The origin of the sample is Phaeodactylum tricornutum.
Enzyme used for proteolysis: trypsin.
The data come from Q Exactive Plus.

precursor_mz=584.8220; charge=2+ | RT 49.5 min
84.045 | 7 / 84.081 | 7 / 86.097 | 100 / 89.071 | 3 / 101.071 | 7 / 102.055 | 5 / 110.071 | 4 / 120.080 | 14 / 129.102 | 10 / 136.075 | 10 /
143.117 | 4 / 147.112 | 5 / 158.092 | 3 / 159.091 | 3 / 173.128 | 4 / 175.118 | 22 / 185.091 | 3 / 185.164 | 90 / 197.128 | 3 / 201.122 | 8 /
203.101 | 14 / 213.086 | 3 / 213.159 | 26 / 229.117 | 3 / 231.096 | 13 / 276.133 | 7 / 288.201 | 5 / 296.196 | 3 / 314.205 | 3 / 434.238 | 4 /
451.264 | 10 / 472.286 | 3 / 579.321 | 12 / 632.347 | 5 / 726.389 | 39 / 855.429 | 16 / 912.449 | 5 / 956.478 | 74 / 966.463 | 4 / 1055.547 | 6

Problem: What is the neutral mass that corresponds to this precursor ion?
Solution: By the relation M = (m/z − 1.00728) × 2, M is 1167.629 Da.

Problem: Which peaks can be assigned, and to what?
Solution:
  84.045 imm E-H2O
  86.097 imm L/I
  101.071 imm Q
  102.055 imm E
  120.080 imm F
  136.075 imm Y
  158.092 y1-NH3
  173.128 int(VT-CO)
  175.118 y1
  185.164 a2
  201.122 int(VT)
  203.101 int(TE-CO)
  213.086 int(TE-H2O)
  213.159 b2
  231.096 int(TE)
  276.133 int(FQ)
  288.201 y2
  296.196 b3-H2O
  314.205 b3
  434.238 y3-NH3
  451.264 y3
  579.321 y4
  726.389 y5
  855.429 y6
  956.478 y7
  1055.547 y8

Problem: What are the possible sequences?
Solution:
1. LVTEFQYLR (confidence 99%)

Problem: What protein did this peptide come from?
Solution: V-type proton ATPase subunit (PHATR_21030, B5Y3H8), residues 84 to 92.

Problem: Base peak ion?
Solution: Peak m/z 86.097 -> imm L/I: the immonium ion of leucine or isoleucine.